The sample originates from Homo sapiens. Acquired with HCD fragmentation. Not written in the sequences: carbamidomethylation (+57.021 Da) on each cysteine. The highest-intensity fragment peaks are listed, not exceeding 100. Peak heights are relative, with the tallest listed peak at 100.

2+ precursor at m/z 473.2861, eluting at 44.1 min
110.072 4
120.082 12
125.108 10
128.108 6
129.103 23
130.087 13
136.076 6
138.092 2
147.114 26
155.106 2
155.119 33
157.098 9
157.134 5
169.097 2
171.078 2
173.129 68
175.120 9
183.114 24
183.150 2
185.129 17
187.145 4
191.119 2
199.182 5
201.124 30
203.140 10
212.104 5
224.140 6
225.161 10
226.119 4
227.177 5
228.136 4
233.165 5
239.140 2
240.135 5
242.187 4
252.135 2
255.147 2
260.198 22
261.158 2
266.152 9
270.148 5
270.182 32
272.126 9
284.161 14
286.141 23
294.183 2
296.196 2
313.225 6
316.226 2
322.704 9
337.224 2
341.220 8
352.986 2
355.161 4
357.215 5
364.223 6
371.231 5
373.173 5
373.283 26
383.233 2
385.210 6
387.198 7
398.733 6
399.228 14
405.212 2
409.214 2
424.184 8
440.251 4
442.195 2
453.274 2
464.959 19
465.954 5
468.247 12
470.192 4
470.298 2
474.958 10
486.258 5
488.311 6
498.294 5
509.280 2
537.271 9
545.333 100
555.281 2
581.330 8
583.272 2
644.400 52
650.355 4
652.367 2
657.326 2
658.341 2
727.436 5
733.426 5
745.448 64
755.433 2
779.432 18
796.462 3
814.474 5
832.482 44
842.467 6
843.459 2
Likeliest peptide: LSTVGDLLK (very strong)
Chemical formula: C42H76N10O14; Error: +3.6 ppm; Matched intensity: 60%; Protein match: Serine beta-lactamase-like protein LACTB, mitochondrial (LACTB, P83111); Residues: 401-409; Species: Homo sapiens; Neutral mass: 944.558 Da
Ion assignments: y5+ 545.333, a2+ 173.129, y7+ 745.448, y6+ 644.400, y8+ 832.482, b2+ 201.124, y1+ 147.114, y3+ 373.283, b2-H2O+ 183.114, y1-H2O+ 129.103, int(GDL) 286.141, y2+ 260.198, b3-H2O+ 284.161, int(GDLL) 399.228, y1-NH3+ 130.087, int(VGD) 272.126, int(VG) 157.098, y6++ 322.704, int(VGDL) 385.210, y7-H2O++ 364.223, y4+ 488.311, int(LL) 227.177, y7-H2O+ 727.436, int(LL-CO) 199.182, int(TVGD) 373.173, y8-H2O+ 814.474, b5-H2O+ 440.251, y2-H2O+ 242.187, y4-H2O+ 470.298, b4-H2O+ 383.233, b6-H2O+ 555.281